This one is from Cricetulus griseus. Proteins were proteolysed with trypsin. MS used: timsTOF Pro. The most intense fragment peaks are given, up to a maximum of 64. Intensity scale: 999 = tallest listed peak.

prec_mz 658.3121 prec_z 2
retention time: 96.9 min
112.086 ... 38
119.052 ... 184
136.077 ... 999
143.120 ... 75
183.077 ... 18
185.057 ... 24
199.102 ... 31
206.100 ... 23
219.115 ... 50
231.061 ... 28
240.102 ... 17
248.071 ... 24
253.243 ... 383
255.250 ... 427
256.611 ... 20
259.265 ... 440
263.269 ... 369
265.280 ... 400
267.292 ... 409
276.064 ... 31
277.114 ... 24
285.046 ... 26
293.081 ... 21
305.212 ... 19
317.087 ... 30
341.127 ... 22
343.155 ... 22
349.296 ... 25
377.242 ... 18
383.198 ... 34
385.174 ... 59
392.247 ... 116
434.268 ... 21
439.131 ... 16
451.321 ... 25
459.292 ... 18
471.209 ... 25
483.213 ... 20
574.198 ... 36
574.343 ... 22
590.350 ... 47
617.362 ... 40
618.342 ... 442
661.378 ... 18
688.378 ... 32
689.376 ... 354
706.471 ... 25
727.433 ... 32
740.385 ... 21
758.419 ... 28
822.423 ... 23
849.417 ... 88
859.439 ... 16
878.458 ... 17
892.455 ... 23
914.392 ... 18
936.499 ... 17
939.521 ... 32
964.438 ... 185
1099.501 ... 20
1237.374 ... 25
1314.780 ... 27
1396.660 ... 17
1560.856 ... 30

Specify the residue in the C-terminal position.
The residue is leucine or isoleucine (L/I).

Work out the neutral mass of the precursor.
Multiplying (m/z − 1.00728) by 2 gives a neutral mass of 1314.610 Da.

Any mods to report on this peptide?
Yes, as follows: a TMTpro tag on the N-terminus and carbamidomethylation on C5.

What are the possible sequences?
[+304.2071]-SPEAC[+57.0215]DYGL (highly likely)

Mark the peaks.
392.247 b1, 618.342 b3, 689.376 b4, 849.417 b5, 964.438 b6, 590.350 a3, 439.131 int C[+57.0215]DY, 136.077 Imm-Y

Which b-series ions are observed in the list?
b1, b3, b4, b5 and b6.

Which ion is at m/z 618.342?
At m/z 618.342: b3, corresponding to the first 3 residues (SPE), charge 1+.